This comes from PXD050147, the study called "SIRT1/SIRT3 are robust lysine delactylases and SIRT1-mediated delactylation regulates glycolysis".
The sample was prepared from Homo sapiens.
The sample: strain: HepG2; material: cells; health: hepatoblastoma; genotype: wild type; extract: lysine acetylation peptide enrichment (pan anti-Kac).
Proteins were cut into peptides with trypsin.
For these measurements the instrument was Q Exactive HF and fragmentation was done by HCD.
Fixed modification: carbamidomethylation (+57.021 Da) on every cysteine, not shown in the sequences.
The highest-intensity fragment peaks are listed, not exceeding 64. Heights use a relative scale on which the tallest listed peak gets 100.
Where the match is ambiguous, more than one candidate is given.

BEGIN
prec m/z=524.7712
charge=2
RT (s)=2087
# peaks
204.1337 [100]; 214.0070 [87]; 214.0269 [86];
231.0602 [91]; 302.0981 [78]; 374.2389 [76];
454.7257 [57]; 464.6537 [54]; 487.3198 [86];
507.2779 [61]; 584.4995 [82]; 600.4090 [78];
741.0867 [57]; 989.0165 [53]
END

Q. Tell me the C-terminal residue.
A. That is lysine (K).

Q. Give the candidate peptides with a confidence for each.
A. DDAM[Oxidation]LLK[Acetyl]GK
How sure: secure, 99%

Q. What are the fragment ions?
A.
204.1337 → y(2)
231.0602 → b(2)
302.0981 → b(3)
374.2389 → y(3)
487.3198 → y(4)
600.4090 → y(5)

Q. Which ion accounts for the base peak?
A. The peak at m/z 204.1337 comes from y(2), that is, the last 2 residues (GK), charge 1+.

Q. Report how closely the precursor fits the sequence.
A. Referenced to the computed m/z of 524.7708, the error is +0.8 ppm.